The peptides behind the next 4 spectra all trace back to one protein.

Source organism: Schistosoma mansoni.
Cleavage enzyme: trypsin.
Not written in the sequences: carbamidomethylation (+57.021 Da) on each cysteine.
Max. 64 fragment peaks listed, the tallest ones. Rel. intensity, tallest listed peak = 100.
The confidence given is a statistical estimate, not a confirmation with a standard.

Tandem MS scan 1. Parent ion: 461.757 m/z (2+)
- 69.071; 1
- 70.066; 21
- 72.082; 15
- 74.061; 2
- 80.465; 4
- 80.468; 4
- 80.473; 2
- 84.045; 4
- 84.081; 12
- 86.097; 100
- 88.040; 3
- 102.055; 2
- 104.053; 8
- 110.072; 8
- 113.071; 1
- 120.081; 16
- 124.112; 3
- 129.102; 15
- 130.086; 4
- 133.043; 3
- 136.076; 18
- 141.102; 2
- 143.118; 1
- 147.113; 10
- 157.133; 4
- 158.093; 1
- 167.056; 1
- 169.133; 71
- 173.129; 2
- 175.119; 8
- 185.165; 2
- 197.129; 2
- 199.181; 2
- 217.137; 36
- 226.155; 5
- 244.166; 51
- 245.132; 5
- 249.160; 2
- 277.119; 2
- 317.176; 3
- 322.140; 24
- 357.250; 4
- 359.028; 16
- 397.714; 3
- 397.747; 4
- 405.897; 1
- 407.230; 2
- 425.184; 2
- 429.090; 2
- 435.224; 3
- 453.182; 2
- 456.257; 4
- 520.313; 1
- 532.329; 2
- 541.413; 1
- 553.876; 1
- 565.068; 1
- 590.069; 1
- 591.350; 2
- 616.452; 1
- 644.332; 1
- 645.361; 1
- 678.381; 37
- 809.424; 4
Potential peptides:
1. LMSAYLPK, confident
Interpreted peaks: 70.066: imm P, 84.081: imm K-NH3, 86.097: imm L/I, 104.053: imm M, 129.102: y1-H2O, 130.086: y1-NH3, 136.076: imm Y, 147.113: y1, 217.137: a2, 226.155: y2-H2O, 244.166: y2, 245.132: b2, 322.140: internal SAY, 357.250: y3, 435.224: internal SAYL, 453.182: internal MSAY, 520.313: y4, 591.350: y5, 678.381: y6, 809.424: y7

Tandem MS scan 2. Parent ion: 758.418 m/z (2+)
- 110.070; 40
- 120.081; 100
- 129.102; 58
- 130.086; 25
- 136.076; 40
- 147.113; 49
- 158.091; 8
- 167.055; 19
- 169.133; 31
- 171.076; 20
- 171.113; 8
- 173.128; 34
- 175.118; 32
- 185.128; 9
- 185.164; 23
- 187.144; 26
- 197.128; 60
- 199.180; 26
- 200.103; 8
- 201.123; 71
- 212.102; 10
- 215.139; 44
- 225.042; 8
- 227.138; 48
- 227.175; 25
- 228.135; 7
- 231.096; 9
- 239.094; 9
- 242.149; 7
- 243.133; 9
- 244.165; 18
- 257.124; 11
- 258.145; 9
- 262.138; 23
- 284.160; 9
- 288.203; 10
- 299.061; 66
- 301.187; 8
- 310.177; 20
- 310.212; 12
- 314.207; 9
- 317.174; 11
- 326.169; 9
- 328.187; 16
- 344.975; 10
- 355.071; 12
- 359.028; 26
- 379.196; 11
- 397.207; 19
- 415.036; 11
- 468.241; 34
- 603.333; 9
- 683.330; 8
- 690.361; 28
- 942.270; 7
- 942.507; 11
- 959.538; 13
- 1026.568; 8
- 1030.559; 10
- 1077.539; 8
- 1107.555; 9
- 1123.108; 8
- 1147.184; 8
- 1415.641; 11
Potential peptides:
1. (ac)-ALTSAAGLVSLLDDK, confident
Interpreted peaks: 129.102: y1-H2O, 130.086: y1-NH3, 147.113: y1, 200.103: internal AAG, 227.138: b2, 242.149: internal AGL, 262.138: y2, 310.177: b3-H2O, 314.207: internal SLL, 328.187: b3, 397.207: b4-H2O, 468.241: b5-H2O, 603.333: y5, 690.361: y6, 942.507: y9-NH3, 959.538: y9, 1026.568: b11, 1030.559: y10

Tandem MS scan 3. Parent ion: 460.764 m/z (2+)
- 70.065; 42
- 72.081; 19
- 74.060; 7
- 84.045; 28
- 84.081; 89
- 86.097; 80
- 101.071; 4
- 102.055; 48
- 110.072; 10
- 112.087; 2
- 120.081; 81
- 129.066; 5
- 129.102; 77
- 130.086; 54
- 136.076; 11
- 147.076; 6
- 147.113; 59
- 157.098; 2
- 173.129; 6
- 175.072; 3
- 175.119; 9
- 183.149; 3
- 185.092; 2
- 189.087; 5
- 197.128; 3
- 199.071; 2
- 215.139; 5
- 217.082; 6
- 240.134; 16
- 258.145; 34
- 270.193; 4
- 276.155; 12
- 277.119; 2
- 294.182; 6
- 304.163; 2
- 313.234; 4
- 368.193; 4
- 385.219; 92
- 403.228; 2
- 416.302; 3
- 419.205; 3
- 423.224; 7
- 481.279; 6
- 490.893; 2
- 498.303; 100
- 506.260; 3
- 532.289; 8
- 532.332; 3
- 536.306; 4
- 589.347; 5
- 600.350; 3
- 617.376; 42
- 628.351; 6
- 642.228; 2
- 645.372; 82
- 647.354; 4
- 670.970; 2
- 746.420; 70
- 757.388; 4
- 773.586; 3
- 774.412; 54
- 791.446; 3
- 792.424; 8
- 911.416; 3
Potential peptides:
1. RLDIFEK, confident
Interpreted peaks: 84.045: imm E-H2O, 84.081: imm K-NH3, 86.097: imm L/I, 102.055: imm E, 112.087: imm R-NH3, 120.081: imm F, 129.102: y1-H2O, 130.086: y1-NH3, 147.113: y1, 258.145: y2-H2O, 270.193: b2, 276.155: y2, 277.119: internal FE, 368.193: b3-NH3, 385.219: b3, 423.224: y3, 481.279: b4-NH3, 498.303: b4, 536.306: y4, 617.376: a5, 628.351: b5-NH3, 645.372: b5, 746.420: a6, 757.388: b6-NH3, 774.412: b6

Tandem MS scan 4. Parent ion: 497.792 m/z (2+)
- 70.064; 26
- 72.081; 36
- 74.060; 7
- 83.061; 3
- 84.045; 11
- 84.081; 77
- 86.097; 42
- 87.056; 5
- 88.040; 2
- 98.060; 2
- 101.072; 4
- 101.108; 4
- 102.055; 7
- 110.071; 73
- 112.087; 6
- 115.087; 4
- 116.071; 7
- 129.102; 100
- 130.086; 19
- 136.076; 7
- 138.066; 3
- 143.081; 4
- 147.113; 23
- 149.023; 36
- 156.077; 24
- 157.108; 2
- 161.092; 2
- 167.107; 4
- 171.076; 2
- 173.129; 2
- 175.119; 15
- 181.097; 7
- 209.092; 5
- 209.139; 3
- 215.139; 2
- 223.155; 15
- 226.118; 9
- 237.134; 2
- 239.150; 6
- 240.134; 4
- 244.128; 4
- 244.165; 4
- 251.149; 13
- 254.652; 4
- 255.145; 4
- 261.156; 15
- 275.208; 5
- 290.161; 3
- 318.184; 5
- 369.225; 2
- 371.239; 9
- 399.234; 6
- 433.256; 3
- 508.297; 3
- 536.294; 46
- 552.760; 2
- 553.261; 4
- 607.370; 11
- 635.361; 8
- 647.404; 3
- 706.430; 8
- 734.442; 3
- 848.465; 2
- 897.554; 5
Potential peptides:
1. RLEHVVNK, confident
Interpreted peaks: 72.081: imm V, 84.045: imm E-H2O, 84.081: imm K-NH3, 86.097: imm L/I, 87.056: imm N, 101.108: imm K, 102.055: imm E, 110.071: imm H, 112.087: imm R-NH3, 129.102: y1-H2O, 130.086: y1-NH3, 147.113: y1, 244.128: y2-NH3, 261.156: y2, 318.184: b5²⁺, 371.239: a3, 399.234: b3, 508.297: a4, 536.294: b4, 607.370: a5, 635.361: b5, 848.465: b7

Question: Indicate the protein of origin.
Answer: 26S proteasome non-ATPase regulatory subunit 1 (A0A5K4FCI3).

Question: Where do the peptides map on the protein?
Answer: ALTSAAGLVSLLDDK (2-16), RLEHVVNK (145-152), RLDIFEK (175-181), LMSAYLPK (471-478).

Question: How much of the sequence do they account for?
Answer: They account for 38 of the protein's 1240 residues (3%).